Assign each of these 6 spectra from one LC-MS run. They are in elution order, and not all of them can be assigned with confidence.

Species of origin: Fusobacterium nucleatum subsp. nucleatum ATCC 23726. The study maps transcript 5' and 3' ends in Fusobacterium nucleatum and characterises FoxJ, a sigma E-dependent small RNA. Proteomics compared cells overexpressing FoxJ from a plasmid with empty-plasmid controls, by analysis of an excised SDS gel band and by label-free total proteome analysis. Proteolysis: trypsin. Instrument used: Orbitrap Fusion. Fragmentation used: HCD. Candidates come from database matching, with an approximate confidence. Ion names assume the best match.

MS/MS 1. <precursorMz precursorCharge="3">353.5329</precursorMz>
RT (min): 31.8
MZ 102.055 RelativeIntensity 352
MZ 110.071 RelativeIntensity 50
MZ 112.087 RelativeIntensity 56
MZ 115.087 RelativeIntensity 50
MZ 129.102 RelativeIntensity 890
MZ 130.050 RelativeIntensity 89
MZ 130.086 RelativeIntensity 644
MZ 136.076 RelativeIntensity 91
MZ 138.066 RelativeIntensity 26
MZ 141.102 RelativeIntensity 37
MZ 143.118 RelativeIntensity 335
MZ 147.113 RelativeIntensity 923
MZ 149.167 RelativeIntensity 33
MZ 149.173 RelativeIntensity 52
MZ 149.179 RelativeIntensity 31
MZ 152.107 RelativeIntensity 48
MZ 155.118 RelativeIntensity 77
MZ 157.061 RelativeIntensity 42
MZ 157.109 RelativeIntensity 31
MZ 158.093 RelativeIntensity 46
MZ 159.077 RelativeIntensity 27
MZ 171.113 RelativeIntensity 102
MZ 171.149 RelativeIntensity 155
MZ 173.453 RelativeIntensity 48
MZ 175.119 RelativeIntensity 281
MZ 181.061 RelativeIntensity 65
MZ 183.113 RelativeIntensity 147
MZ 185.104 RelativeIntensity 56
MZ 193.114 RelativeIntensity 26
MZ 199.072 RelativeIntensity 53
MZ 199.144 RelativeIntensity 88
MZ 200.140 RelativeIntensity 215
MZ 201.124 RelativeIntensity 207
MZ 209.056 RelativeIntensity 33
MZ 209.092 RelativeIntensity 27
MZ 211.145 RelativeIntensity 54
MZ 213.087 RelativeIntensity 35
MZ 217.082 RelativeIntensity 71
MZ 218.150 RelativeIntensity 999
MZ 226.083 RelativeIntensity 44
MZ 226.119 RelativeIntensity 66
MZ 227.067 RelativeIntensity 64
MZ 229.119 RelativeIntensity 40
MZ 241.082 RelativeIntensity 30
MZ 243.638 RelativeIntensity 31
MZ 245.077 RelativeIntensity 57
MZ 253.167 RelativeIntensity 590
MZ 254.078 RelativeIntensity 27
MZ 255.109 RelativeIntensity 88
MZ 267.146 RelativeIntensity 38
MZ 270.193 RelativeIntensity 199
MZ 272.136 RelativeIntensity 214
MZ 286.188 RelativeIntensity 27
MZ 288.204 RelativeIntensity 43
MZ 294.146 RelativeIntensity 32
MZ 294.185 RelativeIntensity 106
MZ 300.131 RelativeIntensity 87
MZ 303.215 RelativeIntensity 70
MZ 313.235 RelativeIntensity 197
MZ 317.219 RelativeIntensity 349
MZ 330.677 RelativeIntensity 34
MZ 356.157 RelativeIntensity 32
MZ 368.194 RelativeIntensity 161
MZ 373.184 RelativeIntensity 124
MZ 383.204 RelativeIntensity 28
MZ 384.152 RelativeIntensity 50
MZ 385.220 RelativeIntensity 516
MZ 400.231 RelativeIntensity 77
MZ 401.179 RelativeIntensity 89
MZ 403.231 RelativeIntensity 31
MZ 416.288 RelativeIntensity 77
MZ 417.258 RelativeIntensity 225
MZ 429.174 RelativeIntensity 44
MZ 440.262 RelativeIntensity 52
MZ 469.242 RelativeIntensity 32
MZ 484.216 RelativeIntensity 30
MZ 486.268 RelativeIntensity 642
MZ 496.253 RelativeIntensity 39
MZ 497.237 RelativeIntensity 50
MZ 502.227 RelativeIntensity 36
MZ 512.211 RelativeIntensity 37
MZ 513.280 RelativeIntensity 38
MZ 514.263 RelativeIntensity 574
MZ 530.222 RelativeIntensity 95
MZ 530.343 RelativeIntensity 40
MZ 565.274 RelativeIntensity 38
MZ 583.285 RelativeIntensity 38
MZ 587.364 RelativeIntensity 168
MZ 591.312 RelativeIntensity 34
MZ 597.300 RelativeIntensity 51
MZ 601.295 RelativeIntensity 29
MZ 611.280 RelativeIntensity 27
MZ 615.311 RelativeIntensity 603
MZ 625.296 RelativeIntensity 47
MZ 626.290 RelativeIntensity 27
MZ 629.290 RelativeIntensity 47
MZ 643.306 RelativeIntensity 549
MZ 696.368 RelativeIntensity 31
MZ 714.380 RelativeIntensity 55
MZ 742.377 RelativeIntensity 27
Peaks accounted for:
102.055  immonium E
129.102  y1-H2O
130.086  y1-NH3
147.113  y1
200.140  a2
317.219  y3
401.179  int. NTNA
416.288  y4
486.268  a5
496.253  b5-H2O
497.237  b5-NH3
514.263  b5
615.311  a6
625.296  b6-H2O
643.306  b6
714.380  a7
742.377  b7
Best hit: INTNAEVLGK
Confidence: 0.80
Next best: none found

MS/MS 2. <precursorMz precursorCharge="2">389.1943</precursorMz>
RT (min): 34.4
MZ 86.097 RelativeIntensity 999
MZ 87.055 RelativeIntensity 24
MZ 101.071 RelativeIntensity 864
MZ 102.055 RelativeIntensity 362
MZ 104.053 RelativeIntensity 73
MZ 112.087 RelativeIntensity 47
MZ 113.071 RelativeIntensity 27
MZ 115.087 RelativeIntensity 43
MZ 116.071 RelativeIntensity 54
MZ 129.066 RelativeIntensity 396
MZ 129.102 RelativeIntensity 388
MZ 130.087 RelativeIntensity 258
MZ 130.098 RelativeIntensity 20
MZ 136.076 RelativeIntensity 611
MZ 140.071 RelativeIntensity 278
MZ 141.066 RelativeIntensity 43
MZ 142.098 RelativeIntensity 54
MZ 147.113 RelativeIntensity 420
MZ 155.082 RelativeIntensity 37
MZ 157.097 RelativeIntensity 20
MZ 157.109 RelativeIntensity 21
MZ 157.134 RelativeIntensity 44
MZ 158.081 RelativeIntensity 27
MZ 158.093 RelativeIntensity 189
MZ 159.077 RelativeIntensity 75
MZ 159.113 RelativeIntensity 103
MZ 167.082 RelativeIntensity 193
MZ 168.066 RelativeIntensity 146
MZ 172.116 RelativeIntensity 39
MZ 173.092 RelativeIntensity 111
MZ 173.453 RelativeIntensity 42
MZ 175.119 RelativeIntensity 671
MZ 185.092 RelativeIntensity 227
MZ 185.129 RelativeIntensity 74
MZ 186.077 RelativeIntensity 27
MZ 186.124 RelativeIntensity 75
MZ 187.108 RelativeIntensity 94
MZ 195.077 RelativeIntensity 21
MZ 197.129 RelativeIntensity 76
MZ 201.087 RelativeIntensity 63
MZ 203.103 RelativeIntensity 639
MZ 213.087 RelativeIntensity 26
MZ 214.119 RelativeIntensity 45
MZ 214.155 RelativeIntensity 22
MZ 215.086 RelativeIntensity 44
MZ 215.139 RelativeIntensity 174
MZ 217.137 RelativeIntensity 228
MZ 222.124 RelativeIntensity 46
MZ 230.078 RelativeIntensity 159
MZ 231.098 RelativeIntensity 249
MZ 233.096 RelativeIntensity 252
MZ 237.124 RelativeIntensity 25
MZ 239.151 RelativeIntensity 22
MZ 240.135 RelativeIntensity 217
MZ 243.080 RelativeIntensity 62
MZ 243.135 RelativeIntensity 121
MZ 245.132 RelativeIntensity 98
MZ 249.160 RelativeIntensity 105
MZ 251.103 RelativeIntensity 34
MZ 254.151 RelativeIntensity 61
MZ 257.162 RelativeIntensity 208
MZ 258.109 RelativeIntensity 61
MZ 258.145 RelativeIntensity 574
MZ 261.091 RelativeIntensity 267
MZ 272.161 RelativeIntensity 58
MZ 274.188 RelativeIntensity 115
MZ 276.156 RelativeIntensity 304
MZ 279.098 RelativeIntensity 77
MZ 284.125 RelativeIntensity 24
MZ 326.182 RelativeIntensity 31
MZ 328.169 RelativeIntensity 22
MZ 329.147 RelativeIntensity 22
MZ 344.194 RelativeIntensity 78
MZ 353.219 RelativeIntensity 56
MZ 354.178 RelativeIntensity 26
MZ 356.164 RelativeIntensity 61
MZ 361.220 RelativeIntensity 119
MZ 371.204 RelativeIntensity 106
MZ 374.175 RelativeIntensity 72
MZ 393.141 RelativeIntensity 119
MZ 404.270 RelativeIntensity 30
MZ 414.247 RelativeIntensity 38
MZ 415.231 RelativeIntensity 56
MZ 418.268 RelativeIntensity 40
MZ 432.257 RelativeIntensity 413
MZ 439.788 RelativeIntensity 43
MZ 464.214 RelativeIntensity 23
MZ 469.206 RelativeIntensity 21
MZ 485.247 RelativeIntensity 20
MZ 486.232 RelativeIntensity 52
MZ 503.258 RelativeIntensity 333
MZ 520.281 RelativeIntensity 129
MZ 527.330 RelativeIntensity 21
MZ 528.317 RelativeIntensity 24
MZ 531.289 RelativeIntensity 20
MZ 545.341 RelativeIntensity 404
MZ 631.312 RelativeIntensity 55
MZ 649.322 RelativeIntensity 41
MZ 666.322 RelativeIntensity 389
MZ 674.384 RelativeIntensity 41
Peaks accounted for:
86.097  immonium L/I
101.071  a2
102.055  immonium E
104.053  immonium M
129.066  b2
129.102  y1-H2O
130.087  y1-NH3
147.113  y1
258.109  b3
258.145  y2-H2O
276.156  y2
356.164  int. EML-H2O
374.175  int. EML
503.258  y4-NH3
520.281  y4
631.312  y5-H2O
649.322  y5
Best hit: GAEMLEK
Confidence: 0.75
Next best: none found
Further peaks fit a co-eluting peptide: TEIASVR (2+), giving y1 175.119, b2 231.098, y2 274.188, y3 361.220, y4 432.257, y5 545.341, y6 674.384

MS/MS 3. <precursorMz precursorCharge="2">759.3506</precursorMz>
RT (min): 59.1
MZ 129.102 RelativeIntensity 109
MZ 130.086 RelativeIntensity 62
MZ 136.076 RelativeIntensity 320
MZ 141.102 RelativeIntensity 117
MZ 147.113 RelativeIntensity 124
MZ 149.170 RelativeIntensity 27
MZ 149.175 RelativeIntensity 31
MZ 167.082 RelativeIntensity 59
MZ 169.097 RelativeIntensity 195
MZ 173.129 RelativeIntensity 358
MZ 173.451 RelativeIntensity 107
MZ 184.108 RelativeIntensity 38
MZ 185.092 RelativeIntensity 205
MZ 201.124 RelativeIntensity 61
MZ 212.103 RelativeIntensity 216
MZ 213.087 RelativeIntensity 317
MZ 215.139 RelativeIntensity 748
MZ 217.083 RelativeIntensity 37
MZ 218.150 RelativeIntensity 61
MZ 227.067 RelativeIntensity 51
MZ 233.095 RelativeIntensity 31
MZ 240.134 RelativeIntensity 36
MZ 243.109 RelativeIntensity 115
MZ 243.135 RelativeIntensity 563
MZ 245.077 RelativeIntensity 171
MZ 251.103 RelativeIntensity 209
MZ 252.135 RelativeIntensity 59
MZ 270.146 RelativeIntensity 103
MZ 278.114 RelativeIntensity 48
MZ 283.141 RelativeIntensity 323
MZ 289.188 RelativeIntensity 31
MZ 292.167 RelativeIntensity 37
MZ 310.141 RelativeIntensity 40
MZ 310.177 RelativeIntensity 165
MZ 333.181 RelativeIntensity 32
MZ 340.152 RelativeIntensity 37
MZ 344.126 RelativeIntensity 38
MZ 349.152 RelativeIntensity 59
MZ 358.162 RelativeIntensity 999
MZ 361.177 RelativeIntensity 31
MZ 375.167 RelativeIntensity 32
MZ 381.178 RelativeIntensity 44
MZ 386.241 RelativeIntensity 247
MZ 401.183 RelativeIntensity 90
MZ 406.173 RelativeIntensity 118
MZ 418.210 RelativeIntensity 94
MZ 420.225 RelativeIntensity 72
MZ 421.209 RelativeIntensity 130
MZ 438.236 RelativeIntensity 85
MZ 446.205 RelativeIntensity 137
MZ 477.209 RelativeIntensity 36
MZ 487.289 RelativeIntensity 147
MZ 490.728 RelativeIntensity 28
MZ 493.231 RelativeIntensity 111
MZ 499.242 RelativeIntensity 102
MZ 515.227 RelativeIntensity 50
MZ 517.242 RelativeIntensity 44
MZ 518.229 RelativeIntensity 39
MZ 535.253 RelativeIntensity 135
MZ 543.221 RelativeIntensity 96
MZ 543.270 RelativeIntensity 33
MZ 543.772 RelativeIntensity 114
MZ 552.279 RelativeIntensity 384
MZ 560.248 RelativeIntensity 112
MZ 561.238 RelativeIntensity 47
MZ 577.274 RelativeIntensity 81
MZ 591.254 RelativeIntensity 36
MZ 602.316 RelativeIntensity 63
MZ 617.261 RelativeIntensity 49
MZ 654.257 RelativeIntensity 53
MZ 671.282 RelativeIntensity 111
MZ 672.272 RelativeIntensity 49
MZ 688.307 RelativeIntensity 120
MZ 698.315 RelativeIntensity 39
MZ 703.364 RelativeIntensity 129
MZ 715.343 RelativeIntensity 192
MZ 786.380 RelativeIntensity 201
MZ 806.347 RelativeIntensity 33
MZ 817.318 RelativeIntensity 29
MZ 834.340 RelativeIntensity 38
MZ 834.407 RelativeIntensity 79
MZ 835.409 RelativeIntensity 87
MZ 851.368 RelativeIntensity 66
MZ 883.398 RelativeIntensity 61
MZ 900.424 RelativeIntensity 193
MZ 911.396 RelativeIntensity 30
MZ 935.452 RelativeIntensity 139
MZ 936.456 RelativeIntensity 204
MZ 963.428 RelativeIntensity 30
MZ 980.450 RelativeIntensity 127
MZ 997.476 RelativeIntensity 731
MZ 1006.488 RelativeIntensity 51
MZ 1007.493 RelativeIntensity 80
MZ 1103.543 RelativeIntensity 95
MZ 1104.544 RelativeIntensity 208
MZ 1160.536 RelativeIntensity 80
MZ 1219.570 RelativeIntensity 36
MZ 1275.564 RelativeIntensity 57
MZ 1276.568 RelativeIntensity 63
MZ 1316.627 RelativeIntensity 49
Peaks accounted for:
129.102  y1-H2O
130.086  y1-NH3
136.076  immonium Y
147.113  y1
184.108  int. PN-CO
212.103  int. PN
215.139  a2
217.083  int. ED-CO
227.067  int. ED-H2O
243.109  int. NQ
243.135  b2
245.077  int. ED
278.114  int. YN
283.141  int. PNA
292.167  y2-H2O
310.177  y2
340.152  b3-H2O
349.152  int. NAY
358.162  b3
375.167  int. YPN
406.173  int. YNQ
420.225  y3-H2O
421.209  y3-NH3
438.236  y3
446.205  int. YPNA
477.209  int. AYNQ
490.728  y8-NH3 2+
499.242  y8 2+
535.253  y4-NH3
552.279  y4
560.248  int. PNAYN
688.307  int. PNAYNQ
698.315  y5-NH3
715.343  y5
786.380  y6
883.398  y7-NH3
900.424  y7
980.450  y8-NH3
997.476  y8
1160.536  y9
1275.564  y10
1276.568  y10 isotope
Best hit: IEDYPNAYNQYK
Confidence: 0.99
Next best: none found
Further peaks fit a co-eluting peptide: TVPDPATMTDTPAAK (2+), giving b2 201.124, y2 218.150, y3 289.188, y4 386.241, y5 487.289, y6 602.316, y7 703.364, y8 834.407, y9 935.452, y10 1006.488, y11 1103.543

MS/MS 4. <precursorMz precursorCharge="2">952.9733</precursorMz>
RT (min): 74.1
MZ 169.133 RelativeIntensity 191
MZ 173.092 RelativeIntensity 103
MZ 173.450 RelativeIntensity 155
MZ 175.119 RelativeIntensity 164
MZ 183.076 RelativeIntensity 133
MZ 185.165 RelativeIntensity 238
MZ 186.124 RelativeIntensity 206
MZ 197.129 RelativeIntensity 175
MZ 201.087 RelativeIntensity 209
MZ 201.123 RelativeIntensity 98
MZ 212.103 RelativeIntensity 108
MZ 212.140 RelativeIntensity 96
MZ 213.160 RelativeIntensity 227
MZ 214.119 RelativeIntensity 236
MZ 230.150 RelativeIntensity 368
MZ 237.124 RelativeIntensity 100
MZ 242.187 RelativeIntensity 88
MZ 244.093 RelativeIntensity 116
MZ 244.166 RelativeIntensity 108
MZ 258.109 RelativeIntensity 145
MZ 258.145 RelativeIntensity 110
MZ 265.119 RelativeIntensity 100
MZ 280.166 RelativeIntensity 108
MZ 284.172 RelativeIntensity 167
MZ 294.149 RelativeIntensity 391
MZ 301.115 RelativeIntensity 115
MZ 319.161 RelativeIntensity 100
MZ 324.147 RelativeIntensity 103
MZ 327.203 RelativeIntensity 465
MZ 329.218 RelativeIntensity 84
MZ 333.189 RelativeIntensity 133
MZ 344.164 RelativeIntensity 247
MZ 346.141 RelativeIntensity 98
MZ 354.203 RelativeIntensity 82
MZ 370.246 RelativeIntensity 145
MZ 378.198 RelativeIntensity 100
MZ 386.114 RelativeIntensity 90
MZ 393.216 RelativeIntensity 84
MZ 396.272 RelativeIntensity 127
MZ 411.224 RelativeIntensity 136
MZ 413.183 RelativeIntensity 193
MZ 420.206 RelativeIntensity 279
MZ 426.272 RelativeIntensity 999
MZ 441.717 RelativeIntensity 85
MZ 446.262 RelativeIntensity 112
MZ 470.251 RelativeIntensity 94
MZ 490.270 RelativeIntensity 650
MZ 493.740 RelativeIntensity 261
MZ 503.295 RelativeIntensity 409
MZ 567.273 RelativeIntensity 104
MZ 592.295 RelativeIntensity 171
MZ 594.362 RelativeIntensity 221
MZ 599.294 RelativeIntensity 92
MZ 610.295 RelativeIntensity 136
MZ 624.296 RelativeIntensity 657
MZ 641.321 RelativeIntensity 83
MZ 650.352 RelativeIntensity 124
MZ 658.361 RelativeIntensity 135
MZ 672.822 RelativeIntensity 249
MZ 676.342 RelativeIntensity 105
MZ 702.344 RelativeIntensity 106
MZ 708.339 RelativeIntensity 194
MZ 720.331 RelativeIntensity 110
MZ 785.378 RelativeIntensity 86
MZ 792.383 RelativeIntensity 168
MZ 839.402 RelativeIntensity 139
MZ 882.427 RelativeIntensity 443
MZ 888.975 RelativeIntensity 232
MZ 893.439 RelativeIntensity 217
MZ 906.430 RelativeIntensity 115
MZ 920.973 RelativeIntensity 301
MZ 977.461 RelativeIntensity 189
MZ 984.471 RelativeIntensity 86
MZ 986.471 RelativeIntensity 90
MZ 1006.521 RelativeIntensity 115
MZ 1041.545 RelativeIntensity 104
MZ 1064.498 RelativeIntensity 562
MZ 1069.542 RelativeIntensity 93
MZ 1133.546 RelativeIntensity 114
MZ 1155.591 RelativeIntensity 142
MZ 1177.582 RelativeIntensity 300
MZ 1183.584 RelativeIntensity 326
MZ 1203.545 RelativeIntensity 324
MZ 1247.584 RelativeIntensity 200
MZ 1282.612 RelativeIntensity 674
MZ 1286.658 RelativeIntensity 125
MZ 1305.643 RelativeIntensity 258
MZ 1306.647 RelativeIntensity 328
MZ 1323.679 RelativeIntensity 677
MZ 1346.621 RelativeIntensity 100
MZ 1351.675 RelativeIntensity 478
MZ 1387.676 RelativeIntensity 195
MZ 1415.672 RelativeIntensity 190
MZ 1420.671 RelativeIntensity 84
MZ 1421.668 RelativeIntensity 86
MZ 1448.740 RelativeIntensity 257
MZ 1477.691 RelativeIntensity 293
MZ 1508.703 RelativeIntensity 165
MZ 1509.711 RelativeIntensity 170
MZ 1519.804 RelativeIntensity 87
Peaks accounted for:
230.150  y2-CH4SO
294.149  y2
329.218  y3-CH4SO
393.216  y3
426.272  y4-CH4SO
490.270  y4
493.740  b8 2+
567.273  b9 2+
594.362  y6-CH4SO
624.296  b10 2+
658.361  y6
672.822  b11 2+
702.344  b6
708.339  b12 2+
839.402  b7
920.973  precursor-CH4SO 2+
986.471  b8
1069.542  b9-CH4SO
1133.546  b9
1183.584  b10-CH4SO
1247.584  b10
1351.675  b12-CH4SO
1387.676  a12
1415.672  b12
Best hit: RPMIGM(ox)HFFNPAPVM(ox)K
Confidence: 0.70
Next best: RPM(ox)IGMHFFNPAPVM(ox)K (prob. 0.25)
The doubt is over which residue is modified.

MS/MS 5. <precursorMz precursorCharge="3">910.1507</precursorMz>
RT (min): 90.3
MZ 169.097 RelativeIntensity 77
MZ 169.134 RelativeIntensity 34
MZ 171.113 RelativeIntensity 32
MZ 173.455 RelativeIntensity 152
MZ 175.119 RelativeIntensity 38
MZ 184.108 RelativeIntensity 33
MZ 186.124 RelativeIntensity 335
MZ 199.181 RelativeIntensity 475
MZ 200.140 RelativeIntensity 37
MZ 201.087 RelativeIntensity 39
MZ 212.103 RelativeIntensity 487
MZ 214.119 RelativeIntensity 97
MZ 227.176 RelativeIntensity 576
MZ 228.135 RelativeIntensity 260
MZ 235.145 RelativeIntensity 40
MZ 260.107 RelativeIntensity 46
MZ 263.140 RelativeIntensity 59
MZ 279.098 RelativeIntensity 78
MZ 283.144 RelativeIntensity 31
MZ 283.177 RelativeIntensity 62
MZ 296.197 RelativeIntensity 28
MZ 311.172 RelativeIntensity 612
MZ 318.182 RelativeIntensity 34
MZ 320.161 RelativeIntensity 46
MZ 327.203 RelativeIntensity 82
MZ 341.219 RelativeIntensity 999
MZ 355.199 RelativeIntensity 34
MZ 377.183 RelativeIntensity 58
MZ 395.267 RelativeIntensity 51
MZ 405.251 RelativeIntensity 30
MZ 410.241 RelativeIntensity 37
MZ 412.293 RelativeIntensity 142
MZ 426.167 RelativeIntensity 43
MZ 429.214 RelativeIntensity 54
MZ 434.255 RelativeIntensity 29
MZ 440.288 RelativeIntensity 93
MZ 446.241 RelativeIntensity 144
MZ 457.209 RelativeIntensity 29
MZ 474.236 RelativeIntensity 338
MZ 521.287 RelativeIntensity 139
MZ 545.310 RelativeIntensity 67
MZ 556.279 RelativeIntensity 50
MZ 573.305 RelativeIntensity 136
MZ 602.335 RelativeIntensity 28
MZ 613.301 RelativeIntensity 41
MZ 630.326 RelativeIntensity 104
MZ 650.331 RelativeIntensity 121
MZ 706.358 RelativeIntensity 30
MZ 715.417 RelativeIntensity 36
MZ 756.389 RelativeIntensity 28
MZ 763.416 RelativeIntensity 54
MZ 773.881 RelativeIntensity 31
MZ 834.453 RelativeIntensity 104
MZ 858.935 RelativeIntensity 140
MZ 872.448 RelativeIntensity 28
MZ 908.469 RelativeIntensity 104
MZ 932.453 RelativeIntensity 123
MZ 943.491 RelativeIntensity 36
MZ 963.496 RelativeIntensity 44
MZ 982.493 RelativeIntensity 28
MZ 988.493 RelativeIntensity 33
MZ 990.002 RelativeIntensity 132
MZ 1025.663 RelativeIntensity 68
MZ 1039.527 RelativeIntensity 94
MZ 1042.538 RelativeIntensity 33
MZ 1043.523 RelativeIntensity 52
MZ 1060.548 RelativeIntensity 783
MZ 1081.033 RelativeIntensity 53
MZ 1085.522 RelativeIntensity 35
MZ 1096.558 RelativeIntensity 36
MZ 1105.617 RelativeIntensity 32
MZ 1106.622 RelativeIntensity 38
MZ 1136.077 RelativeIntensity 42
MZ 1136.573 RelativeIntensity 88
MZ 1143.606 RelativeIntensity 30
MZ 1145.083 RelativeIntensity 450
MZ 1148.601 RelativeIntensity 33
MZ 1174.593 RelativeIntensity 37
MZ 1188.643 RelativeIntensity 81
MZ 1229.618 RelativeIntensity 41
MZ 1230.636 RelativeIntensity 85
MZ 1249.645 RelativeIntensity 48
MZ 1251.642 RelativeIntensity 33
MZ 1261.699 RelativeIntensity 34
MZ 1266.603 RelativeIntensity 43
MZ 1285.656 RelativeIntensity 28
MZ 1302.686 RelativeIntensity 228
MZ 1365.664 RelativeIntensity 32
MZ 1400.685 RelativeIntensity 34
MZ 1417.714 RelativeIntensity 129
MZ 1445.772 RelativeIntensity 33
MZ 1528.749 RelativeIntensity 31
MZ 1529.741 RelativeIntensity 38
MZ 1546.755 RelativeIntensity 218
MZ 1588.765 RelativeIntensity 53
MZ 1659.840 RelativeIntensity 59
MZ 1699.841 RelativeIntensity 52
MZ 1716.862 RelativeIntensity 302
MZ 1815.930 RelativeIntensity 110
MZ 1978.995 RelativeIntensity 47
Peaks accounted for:
171.113  int. GI
184.108  int. PN-CO
186.124  int. NV-CO
199.181  a2
200.140  int. LN-CO
201.087  int. EA
212.103  int. PN
214.119  int. NV
227.176  b2
228.135  int. LN
235.145  int. VY-CO
263.140  int. VY
311.172  int. NVP
320.161  int. YVG
327.203  int. LNV
341.219  b3
355.199  int. KPE
377.183  int. NVY
410.241  int. VPNV
412.293  a4
434.255  y3
440.288  b4
474.236  int. PNVY
521.287  y4
573.305  int. PNVYV
630.326  int. PNVYVG
650.331  y5
763.416  y6
773.881  y13 2+
834.453  y7
858.935  y15 2+
908.469  y16 2+
963.496  y8
990.002  y17 2+
1039.527  y18 2+
1042.538  y9-H2O
1043.523  y9-NH3
1060.548  y9
1096.558  y19 2+
1136.077  y20-H2O 2+
1136.573  y20-NH3 2+
1145.083  y20 2+
1188.643  y10
1251.642  y22 2+
1285.656  y11-NH3
1302.686  y11
1400.685  y12-NH3
1417.714  y12
1528.749  y13-H2O
1529.741  y13-NH3
1546.755  y13
1659.840  y14
1699.841  y15-NH3
1716.862  y15
1815.930  y16
1978.995  y17
Best hit: ILNVPNVYVGIEDNKPEAIESMRK
Confidence: 0.99
Next best: none found

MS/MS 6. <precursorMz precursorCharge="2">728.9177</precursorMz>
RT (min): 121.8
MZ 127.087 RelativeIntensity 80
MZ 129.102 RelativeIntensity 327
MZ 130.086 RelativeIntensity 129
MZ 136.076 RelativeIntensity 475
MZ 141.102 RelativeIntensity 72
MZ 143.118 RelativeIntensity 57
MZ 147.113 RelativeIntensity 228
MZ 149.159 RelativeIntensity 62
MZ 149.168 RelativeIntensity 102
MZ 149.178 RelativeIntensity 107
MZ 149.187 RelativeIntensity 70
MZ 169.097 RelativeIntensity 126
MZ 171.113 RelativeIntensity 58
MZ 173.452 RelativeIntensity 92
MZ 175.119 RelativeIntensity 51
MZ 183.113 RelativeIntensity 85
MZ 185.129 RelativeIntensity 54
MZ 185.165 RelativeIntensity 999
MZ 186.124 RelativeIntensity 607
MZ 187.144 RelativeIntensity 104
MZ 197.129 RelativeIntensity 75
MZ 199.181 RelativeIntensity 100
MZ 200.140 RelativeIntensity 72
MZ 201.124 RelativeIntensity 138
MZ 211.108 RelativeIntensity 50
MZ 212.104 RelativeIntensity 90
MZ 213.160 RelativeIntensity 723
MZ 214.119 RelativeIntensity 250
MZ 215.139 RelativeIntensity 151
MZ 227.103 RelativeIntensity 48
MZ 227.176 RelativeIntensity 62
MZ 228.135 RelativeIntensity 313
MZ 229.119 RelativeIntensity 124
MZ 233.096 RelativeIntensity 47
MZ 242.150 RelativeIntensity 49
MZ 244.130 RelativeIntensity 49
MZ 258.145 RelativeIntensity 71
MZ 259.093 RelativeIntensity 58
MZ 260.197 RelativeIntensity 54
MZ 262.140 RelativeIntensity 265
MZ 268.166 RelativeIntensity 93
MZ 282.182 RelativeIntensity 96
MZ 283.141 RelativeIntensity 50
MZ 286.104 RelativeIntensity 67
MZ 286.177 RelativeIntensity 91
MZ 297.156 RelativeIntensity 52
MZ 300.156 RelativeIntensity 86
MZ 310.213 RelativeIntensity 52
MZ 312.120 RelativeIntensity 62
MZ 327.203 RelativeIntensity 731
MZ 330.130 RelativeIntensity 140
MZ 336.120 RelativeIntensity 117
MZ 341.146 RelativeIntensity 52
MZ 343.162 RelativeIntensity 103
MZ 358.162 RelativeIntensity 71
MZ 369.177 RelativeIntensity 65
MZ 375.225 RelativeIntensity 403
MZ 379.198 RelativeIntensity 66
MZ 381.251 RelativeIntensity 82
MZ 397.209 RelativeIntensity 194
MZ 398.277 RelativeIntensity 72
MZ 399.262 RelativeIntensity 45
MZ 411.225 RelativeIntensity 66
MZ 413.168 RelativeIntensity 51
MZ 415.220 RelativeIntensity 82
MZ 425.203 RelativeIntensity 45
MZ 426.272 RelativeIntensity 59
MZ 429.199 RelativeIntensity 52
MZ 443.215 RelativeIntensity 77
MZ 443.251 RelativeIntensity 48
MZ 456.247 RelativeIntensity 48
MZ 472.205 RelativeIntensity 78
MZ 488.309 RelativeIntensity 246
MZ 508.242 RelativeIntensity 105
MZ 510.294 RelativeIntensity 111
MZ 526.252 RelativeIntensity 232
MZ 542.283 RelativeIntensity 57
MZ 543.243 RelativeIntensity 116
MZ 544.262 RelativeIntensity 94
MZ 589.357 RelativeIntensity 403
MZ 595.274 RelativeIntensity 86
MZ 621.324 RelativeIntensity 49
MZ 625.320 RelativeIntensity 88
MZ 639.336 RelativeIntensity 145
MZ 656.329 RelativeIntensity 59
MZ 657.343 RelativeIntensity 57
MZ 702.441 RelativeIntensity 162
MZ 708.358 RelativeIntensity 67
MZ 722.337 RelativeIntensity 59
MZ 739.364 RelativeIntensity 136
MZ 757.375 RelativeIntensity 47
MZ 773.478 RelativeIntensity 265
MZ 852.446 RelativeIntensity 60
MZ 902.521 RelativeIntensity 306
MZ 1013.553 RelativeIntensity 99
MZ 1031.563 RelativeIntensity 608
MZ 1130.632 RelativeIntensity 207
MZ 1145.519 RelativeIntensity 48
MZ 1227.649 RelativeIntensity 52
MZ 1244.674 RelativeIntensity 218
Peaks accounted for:
129.102  y1-H2O
130.086  y1-NH3
147.113  y1
185.129  int. AL
185.165  a2
186.124  int. NV-CO
187.144  int. LT-CO
197.129  int. LT-H2O
199.181  int. IL-CO
200.140  int. LN-CO
201.124  int. VE-CO
211.108  int. VE-H2O
213.160  b2
214.119  int. NV
215.139  int. LT
227.176  int. IL
228.135  int. LN
229.119  int. VE
244.130  y2-H2O
259.093  int. EE
262.140  y2
268.166  int. ALT-H2O
286.177  int. ALT
312.120  int. EEA-H2O
327.203  b3
330.130  int. EEA
343.162  int. NVE
358.162  int. VEE
375.225  y3
398.277  a4
399.262  int. ALTI
415.220  int. EALT
426.272  b4
429.199  int. VEEA
443.215  int. EEAL
443.251  y8-NH3 2+
456.247  int. LNVE
472.205  int. NVEE
488.309  y4
589.357  y5
702.441  y6
773.478  y7
902.521  y8
1013.553  y9-H2O
1031.563  y9
1130.632  y10
1227.649  y11-NH3
1244.674  y11
Best hit: VLNVEEALTILDK
Confidence: 0.99
Next best: none found